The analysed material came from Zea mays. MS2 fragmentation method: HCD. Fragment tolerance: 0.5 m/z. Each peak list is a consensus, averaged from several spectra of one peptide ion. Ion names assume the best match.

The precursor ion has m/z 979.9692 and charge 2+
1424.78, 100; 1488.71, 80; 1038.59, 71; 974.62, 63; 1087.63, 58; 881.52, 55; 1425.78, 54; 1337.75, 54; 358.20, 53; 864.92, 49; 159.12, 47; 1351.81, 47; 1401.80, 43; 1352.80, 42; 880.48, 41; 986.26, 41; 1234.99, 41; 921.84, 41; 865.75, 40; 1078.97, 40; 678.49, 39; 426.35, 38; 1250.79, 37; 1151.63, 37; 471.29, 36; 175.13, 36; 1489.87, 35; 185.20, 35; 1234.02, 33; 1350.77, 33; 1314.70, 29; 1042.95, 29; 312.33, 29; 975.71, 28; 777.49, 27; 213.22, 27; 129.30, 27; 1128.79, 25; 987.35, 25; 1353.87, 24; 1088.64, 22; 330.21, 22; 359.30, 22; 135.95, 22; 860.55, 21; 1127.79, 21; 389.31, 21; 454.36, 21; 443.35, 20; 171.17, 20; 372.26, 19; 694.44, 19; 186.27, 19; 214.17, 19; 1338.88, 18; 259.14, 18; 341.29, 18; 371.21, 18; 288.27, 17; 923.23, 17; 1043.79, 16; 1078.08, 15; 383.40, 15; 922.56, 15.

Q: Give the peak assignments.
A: 171.17: b2, 175.13: y1, 288.27: y2, 371.21: y3-H2O, 372.26: b4, 389.31: y3, 443.35: a5, 454.36: b5-NH3, 471.29: b5, 678.49: y5, 777.49: y6, 1038.59: y8, 1151.63: y9, 1314.70: y10, 1401.80: y11, 1488.71: y12, 1489.87: y12 13C

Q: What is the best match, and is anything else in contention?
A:
- IGSNVSSYINM[Oxidation]VC[Carbamidomethyl]ETLR, probability 0.99

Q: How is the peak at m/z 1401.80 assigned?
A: That peak, m/z 1401.80, is y11: the last 11 residues (SYINMVCETLR), charge 1+.